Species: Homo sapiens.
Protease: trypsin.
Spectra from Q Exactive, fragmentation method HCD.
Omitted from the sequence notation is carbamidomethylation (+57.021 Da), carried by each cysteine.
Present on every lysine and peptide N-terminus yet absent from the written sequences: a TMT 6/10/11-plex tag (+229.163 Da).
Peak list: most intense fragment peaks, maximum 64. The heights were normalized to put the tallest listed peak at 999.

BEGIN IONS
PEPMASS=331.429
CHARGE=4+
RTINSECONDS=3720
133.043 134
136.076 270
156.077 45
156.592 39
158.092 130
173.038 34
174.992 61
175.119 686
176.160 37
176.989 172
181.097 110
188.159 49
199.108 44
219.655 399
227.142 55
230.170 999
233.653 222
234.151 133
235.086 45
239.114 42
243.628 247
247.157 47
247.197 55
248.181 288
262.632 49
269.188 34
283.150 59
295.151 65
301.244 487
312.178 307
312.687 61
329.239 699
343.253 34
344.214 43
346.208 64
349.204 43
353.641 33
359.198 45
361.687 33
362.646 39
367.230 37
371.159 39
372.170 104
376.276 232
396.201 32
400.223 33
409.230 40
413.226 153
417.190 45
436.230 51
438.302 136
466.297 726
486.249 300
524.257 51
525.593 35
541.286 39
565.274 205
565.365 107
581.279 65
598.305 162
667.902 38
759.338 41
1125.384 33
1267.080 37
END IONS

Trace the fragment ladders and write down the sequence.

For the precursor at m/z 331.429 in charge state 4+, the neutral mass is 1321.687 Da.

Stepping through the y ions from the C-terminus, beginning from water plus a proton (19.018):
y1 175.119: +156.101 = R
y2 312.178: +137.059 = H
y3 413.226: +101.048 = T
y4 541.286: +128.060 = Q
y5 598.305: +57.019 = G
MH+ - last y ion: 724.39 = an unread stretch

Reading from the N-terminal end, the b series starts at a proton (1.007):
b1 329.239: +328.232 = V with the terminal +229.16
b2 466.297: +137.058 = H
b3 565.365: +99.068 = V

Between the cleavages of b 565.365 and y 598.305, by the precursor mass: 160.03 = C(+57.02)

The matching sequence is VHVCGQTHR, which has a calculated mass of 1321.688 Da.

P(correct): 99%
Marked peaks: cleaved tag = 230.170; b2+ = 466.297; b1+ = 329.239; y1+ = 175.119; a1+ = 301.244; y2+ = 312.178; b2++ = 233.653; y5+ = 598.305; y3+ = 413.226; a2+ = 438.302; Imm-C(cam) = 133.043; y1-NH3+ = 158.092; y4+++ = 181.097; b3+ = 565.365; y5-NH3+ = 581.279; y2-NH3+ = 295.151; y4-NH3+ = 524.257; y4-NH3++ = 262.632; int TH = 239.114; y4+ = 541.286; y6-NH3++ = 371.159; y2++ = 156.592; y3-NH3+ = 396.201